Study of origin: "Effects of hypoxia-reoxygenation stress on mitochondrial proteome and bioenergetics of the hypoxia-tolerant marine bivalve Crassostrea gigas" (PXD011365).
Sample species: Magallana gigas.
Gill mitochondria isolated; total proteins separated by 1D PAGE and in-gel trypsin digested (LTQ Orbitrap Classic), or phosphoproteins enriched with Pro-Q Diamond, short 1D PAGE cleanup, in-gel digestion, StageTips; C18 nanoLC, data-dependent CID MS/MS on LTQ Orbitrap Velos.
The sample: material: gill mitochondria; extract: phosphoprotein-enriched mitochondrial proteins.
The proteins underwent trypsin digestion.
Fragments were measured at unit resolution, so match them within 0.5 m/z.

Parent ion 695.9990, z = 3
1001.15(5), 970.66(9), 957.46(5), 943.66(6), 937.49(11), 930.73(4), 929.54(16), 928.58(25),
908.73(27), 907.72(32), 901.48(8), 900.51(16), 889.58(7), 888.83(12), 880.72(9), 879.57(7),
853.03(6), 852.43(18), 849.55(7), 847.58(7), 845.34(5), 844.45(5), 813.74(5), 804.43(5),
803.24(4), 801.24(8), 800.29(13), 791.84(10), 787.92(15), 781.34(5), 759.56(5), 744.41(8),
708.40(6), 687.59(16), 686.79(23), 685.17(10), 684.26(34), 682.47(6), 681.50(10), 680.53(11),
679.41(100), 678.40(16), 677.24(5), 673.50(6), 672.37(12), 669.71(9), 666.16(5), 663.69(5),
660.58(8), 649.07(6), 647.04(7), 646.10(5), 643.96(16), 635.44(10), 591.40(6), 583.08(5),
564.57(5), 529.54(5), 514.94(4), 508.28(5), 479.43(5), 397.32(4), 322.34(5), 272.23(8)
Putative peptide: VLDASWQSNGQGYEQLYK, probability 0.99
Modified residues: none
Precursor mass error: -2.5 ppm
Share of listed intensity explained: 19%
Taxon: Magallana gigas
Order not shown by the fragments: V1-L2, D3-A4, S5-W6, S8-Q11, G12-L16
Interpreted peaks: 928.58: y16-18^2 | 643.96: y11^2 | 900.51: y7 | 800.29: b7 | 888.83: b16^2 | 672.37: b6 | 937.49: y16^2 | 970.66: b17^2 | 901.48: y7 iso1 | 673.50: b6 iso1 | 844.45: y14^2